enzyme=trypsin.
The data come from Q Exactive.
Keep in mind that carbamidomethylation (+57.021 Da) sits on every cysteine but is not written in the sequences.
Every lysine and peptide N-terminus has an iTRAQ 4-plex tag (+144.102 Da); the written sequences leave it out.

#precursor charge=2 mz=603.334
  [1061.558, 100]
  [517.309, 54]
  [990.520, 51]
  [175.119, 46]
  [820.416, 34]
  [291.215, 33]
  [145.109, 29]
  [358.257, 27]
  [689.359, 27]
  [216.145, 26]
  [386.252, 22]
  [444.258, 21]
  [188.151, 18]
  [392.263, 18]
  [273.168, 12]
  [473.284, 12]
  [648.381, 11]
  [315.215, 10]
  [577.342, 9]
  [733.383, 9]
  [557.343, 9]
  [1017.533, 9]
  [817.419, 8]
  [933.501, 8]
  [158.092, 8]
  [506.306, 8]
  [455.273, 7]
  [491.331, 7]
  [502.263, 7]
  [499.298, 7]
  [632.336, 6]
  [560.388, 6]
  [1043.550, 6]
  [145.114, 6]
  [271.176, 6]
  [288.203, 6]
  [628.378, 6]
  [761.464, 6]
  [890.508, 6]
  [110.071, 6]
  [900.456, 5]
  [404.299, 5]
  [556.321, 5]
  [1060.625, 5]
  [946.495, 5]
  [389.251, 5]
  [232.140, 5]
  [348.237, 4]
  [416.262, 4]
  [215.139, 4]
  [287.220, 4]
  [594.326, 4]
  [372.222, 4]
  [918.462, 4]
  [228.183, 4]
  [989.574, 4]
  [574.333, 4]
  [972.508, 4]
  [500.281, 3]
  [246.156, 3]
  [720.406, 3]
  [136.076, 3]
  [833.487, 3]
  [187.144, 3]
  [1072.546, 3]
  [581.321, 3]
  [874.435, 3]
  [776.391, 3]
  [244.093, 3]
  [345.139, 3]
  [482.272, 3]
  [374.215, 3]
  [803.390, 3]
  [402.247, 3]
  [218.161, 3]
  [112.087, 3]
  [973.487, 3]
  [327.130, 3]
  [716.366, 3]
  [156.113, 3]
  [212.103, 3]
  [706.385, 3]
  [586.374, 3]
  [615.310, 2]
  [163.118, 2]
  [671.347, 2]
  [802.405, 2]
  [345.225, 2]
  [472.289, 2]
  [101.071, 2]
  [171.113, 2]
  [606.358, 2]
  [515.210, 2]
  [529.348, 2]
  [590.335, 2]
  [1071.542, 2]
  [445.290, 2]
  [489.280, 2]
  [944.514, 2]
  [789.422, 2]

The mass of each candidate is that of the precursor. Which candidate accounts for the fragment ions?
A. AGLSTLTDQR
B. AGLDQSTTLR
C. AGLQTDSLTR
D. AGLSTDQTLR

Pick D, AGLSTDQTLR.

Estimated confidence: high, 99%
Annotation:
101.071: immonium Q
112.087: immonium R-NH3
145.109: cleaved tag
158.092: y1-NH3
171.113: internal GL
175.119: y1
187.144: internal TL-CO
188.151: a1
215.139: internal TL
216.145: b1
244.093: internal DQ
271.176: y2-NH3
273.168: b2
288.203: y2
327.130: internal TDQ-H2O
345.139: internal TDQ
358.257: a3
372.222: y3-NH3
386.252: b3
389.251: y3
445.290: a4
455.273: b4-H2O
473.284: b4
499.298: y4-H2O
500.281: y4-NH3
517.309: y4
556.321: b5-H2O
574.333: b5
594.326: precursor-H2O++
615.310: y5-NH3
632.336: y5
671.347: b6-H2O
689.359: b6
733.383: y6
789.422: a7
802.405: y7-H2O
803.390: y7-NH3
817.419: b7
820.416: y7
900.456: b8-H2O
918.462: b8
933.501: y8
972.508: y9-H2O
973.487: y9-NH3
990.520: y9